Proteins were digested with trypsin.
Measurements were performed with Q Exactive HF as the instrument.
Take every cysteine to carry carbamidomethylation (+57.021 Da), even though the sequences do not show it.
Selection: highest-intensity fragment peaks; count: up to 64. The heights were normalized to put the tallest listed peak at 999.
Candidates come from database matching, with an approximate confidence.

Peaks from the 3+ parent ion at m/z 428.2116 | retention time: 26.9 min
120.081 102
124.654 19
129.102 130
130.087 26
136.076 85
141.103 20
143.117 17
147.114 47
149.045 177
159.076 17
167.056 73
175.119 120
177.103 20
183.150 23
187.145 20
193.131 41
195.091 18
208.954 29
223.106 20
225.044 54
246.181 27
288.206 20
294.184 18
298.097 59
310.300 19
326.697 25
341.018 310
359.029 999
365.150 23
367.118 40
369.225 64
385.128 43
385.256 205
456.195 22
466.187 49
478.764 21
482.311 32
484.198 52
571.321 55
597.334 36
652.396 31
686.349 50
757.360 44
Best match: CHSVIDGEPLR
Assignment confidence: firm, 99%
Mods: only the fixed ones | Error: -0.5 ppm | Explained intensity: 22% | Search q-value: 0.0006 | Measured neutral mass: 1281.613 Da | Stretches of unproven order: C1-H2, G7-E8
Fragment ions:
y3	385.256
y1	175.119
b2	298.097
y5	571.321
b4	484.198
y6	686.349
b4-H2O	466.187
b3	385.128
y3 2+	193.131
b3-H2O	367.118
y2	288.206